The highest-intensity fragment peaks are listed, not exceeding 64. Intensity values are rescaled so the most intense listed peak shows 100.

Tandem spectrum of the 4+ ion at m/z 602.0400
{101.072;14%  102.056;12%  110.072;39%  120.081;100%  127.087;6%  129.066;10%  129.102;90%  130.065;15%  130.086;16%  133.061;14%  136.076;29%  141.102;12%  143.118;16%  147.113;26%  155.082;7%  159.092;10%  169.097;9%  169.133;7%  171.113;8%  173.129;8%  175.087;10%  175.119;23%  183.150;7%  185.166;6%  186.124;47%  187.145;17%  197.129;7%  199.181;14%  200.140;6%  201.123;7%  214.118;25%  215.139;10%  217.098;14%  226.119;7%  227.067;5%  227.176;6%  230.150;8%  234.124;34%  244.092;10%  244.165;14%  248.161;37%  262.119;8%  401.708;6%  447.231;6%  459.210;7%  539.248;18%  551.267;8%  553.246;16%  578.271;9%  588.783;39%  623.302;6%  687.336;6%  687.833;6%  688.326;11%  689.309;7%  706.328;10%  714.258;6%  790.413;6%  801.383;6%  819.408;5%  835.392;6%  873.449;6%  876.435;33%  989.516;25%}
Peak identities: {"y1 +K": 147.11, "y2 +T": 248.16, "y5 +STD": 551.27, "y6 +H": 688.33, "y7 +F": 835.39, "y11(2+)": 687.34, "b2 +NF": 262.12, "y1-H2O": 129.10, "y1-NH3": 130.09, "y2-H2O": 230.15, "a2": 234.12, "immonium Q": 101.07, "immonium E": 102.06, "immonium H": 110.07, "immonium F": 120.08, "y11(2+) 13C": 687.83}
Leading candidate: NFDQEGLVEHC(+57.02)KLFHSTDTK
Reliability: highly likely
Elemental formula: C104H157N29O35S; Calculated mass: 2404.1118 Da; Bonds covered: 7 of 19; Measured neutral mass: 2404.131 Da; Residues whose order the peaks leave open: N1-F2, D3-E9, H10-L13, S16-D18

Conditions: Biological source: Homo sapiens. Recorded for this sample: material: peripheral blood mononuclear cells; treatment: inflammatory stimulation; extract: nuclear proteins; method: Q Exactive LC-MS/MS. Cleaved with trypsin. For these spectra the fragmentation method was HCD.